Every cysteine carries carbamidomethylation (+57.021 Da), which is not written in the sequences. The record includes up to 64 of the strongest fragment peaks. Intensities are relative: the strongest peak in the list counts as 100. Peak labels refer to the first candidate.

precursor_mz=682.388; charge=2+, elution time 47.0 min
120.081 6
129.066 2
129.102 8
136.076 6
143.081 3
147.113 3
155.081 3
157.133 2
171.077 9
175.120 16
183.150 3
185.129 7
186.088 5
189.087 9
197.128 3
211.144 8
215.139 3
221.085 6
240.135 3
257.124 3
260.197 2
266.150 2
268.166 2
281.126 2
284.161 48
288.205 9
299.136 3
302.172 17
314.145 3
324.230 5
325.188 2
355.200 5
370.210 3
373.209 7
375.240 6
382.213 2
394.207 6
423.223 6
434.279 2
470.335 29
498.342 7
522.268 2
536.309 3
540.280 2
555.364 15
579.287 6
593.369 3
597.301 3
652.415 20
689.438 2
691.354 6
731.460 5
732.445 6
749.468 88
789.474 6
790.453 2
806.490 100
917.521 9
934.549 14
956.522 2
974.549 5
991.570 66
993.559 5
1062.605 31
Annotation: 175.120 -> y(1) | 288.205 -> y(2) | 498.342 -> y(4) | 555.364 -> y(5) | 652.415 -> y(6) | 749.468 -> y(7) | 375.240 -> y(7)^2 | 806.490 -> y(8) | 934.549 -> y(9) | 991.570 -> y(10) | 1062.605 -> y(11) | 189.087 -> b(2) | 302.172 -> b(3) | 373.209 -> b(4) | 732.445 -> y(7)-17 | 917.521 -> y(9)-17 | 974.549 -> y(10)-17 | 171.077 -> b(2)-18 | 284.161 -> b(3)-18 | 355.200 -> b(4)-18 | 540.280 -> b(6)-18 | 597.301 -> b(7)-18 | 129.066 -> internal AG | 155.081 -> internal GP | 157.133 -> internal IA-28 | 183.150 -> internal PI-28 | 185.129 -> internal IA | 186.088 -> internal GQ | 197.128 -> internal TI-18 | 211.144 -> internal PI | 215.139 -> internal TI | 257.124 -> internal AGQ | 268.166 -> internal GPI | 314.145 -> internal AGQG | 324.230 -> internal PIL | 370.210 -> internal IAGQ
Peptide: STIAGQGPPGPILR
Est. probability: 0.99
PTMs: none; Bonds covered: 11 of 13; Taxon: Homo sapiens; Measured neutral mass: 1362.761 Da; Order not shown by the fragments: S1-T2, P11-I12

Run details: Origin (species): Homo sapiens. Peptides were fragmented with HCD.